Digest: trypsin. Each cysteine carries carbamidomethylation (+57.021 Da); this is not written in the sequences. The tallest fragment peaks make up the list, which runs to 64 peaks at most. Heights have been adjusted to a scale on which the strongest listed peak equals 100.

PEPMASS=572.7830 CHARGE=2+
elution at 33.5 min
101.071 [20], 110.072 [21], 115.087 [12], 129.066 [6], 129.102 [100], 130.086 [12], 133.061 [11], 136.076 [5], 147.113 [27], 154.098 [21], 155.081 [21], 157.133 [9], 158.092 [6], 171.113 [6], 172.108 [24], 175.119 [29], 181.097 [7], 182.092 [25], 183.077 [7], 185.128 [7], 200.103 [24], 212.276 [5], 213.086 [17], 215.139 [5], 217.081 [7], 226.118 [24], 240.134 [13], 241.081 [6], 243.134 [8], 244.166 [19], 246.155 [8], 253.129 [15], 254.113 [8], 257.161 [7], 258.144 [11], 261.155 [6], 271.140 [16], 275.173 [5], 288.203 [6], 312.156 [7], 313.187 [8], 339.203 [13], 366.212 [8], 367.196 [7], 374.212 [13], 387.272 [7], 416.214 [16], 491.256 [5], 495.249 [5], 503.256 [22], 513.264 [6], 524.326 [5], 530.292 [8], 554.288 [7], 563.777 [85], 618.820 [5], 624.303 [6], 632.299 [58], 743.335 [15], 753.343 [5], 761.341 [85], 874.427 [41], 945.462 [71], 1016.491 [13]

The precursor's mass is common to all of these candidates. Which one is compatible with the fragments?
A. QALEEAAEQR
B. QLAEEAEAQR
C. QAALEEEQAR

QAALEEEQAR, listed as C.

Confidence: near certain
Identified fragments:
y1+: 175.119
y2+: 246.155
y3+: 374.212
y4+: 503.256
y5+: 632.299
y6+: 761.341
y7+: 874.427
y8+: 945.462
y9+: 1016.491
b2+: 200.103
b3+: 271.140
b5+: 513.264
y1-NH3+: 158.092
y6-H2O+: 743.335
b2-H2O+: 182.092
b2-NH3+: 183.077
b3-H2O+: 253.129
b3-NH3+: 254.113
b4-H2O+: 366.212
b4-NH3+: 367.196
b6-H2O+: 624.303
b7-H2O+: 753.343
a1+: 101.071
a2+: 172.108
p-H2O++: 563.777
internal AL-CO: 157.133
internal AL: 185.128
internal LE-CO: 215.139
internal LE: 243.134